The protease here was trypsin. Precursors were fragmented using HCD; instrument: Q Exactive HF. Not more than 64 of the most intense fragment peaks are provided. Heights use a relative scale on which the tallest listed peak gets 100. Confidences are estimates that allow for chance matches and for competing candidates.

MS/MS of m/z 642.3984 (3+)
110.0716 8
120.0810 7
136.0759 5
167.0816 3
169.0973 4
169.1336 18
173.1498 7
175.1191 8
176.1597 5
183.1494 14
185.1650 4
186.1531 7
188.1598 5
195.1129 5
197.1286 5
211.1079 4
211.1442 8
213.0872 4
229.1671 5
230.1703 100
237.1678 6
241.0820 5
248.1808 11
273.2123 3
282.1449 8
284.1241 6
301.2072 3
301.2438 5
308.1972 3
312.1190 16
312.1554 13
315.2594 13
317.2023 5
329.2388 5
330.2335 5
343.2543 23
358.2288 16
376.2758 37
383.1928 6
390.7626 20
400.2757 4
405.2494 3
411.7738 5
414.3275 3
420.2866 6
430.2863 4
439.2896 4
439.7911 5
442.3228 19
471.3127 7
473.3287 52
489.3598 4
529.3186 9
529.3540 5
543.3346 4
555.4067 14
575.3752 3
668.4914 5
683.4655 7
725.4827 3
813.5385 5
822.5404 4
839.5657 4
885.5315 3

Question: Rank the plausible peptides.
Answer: [TMT6plex]-LVLIGSNC[Carbamidomethyl]PPLRK[TMT6plex]
Conf.: 0.98

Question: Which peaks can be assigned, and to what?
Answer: 230.1703 = cleaved tag; 376.2758 = y1; 343.2543 = b1; 442.3228 = b2; 555.4067 = b3; 315.2594 = a1; 420.2866 = y5^2+; 668.4914 = b4; 411.7738 = y5-NH3^2+; 822.5404 = y5-NH3; 839.5657 = y5; 308.1972 = PPL internal; 725.4827 = y4-NH3; 414.3275 = a2